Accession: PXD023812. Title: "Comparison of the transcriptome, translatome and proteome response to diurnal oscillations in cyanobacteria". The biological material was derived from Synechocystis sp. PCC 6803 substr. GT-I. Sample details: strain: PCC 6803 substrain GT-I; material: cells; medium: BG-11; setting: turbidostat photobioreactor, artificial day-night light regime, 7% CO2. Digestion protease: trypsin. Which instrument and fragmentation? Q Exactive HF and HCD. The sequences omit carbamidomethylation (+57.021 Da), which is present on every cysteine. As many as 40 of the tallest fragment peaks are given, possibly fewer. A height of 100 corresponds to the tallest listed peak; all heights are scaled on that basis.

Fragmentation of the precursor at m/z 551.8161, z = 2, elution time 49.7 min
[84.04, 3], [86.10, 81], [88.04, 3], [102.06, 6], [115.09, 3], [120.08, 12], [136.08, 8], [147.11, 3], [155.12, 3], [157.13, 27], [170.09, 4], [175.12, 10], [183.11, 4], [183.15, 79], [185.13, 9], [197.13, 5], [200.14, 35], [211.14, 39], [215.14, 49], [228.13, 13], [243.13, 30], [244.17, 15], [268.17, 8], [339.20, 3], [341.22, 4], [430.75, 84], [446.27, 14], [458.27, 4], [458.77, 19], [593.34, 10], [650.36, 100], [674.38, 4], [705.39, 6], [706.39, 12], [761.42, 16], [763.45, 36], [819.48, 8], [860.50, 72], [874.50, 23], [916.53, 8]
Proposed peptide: LEPLGFSLAR (confidence 99%)
Calculated mass: 1101.6182 Da
Mass error: -0.5 ppm
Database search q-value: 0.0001
Observed mass: 1101.618 Da
What each peak is: 175.12 [y1] | 446.27 [y4] | 593.34 [y5] | 650.36 [y6] | 763.45 [y7] | 860.50 [y8] | 430.75 [y8^2] | 243.13 [b2] | 215.14 [a2] | 157.13 [internal LA-CO] | 183.15 [internal PL-CO] | 185.13 [internal LA] | 211.14 [internal PL] | 268.17 [internal PLG] | 84.04 [Imm-E-H2O] | 86.10 [Imm-L/I] | 102.06 [Imm-E] | 120.08 [Imm-F]